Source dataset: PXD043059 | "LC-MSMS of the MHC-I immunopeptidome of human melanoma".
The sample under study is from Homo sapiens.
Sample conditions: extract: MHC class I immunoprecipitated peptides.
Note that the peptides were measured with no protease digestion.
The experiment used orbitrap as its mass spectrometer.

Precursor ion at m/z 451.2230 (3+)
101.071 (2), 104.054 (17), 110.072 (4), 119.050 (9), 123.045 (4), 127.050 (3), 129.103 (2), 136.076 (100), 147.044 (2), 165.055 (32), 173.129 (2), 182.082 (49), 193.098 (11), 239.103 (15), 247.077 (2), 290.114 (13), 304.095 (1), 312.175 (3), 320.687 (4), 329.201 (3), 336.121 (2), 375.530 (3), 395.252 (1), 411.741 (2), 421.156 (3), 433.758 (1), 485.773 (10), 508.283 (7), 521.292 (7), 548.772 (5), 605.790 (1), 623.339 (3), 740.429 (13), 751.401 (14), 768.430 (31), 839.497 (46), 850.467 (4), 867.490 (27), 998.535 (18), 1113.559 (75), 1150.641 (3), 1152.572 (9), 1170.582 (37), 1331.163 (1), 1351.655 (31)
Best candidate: RVRNNQVMDGY
Reliability: 0.99
Modifications: none; Calculated mass: 1350.6463 Da; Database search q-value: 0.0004; Source protein: Matrix metalloproteinase-14 (MMP14, P50281); Protein positions: 343-353
Labelled peaks: 136.076 -> immonium Y | 1113.559 -> b9+ | 182.082 -> y1+ | 839.497 -> a7+ | 1170.582 -> b10+ | 1351.655 -> prec+ | 768.430 -> b6+ | 867.490 -> b7+ | 998.535 -> b8+ | 104.054 -> immonium M | 239.103 -> y2+ | 751.401 -> b6-NH3+ | 740.429 -> a6+ | 1152.572 -> b10-H2O+ | 548.772 -> b9-NH3++ | 320.687 -> b5++ | 850.467 -> b7-NH3+ | 312.175 -> b5-NH3++ | 623.339 -> b5-NH3+ | 247.077 -> MD internal | 101.071 -> immonium Q | 336.121 -> y3-H2O+ | 304.095 -> MDG internal | 395.252 -> b3-NH3+